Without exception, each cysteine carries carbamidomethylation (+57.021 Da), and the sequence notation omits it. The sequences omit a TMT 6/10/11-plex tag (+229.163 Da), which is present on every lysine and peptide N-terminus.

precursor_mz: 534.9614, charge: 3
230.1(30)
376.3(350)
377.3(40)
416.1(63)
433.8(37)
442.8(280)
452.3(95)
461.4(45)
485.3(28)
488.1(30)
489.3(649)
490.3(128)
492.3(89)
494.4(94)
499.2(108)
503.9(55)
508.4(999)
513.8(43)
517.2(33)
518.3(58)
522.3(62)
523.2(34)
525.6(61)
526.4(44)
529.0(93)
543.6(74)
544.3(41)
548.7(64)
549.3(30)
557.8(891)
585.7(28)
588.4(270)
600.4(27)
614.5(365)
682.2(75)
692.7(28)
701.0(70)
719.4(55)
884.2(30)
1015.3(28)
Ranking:
  HDEAW[+15.9949]MVLK - very likely, 90%
PTMs: oxidation on W5 | Calculated mass: 1601.8641 Da | Precursor error: -1.1 ppm | Share of listed intensity explained: 81% | Backbone bonds with an ion: 5 of 8 | Source protein: Synaptic vesicle glycoprotein 2A (Sv2a, Q9JIS5) | Order not fixed by the main ion series: H1-A4
Assigned peaks:
508.4	b6++
557.8	b7++
489.3	y2
614.5	b8++
376.3	y1
442.8	b5++
588.4	y3
490.3	y2 iso1
499.2	b6-H2O++
452.3	y5-H2O++
529.0	parent-H2O+++
682.2	b4
548.7	b7-H2O++
719.4	y4
461.4	y5++
377.3	y1 iso1
433.8	b5-H2O++

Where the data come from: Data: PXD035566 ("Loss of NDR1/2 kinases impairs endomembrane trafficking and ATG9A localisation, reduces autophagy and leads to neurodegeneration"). The sample material stems from Mus musculus. The study asks how loss of the kinases NDR1 and NDR2 in neurons affects brain proteostasis, endocytosis and autophagy. Hippocampi from five neuron-specific Ndr1/2 double knockout mice and five control littermates at postnatal day 20 were TMT 10-plex labelled and analysed for total proteome and phosphoproteome. Only two runs are deposited: one high-pH fraction of the total proteome acquired with two fragmentation methods. Experimental condition: strain: C57BL/6J background; material: hippocampus; time: postnatal day 20; extract: total proteome (phospho-enrichment flow-through), high-pH reversed-phase fraction; tmt mix: 5 control and 5 Ndr1/2 double knockout hippocampi; fraction: high-pH fraction 4. Protein cleavage by trypsin. Fragment spectra were generated by CID and measured on Orbitrap Eclipse. Fragment m/z values are accurate only to about 0.5.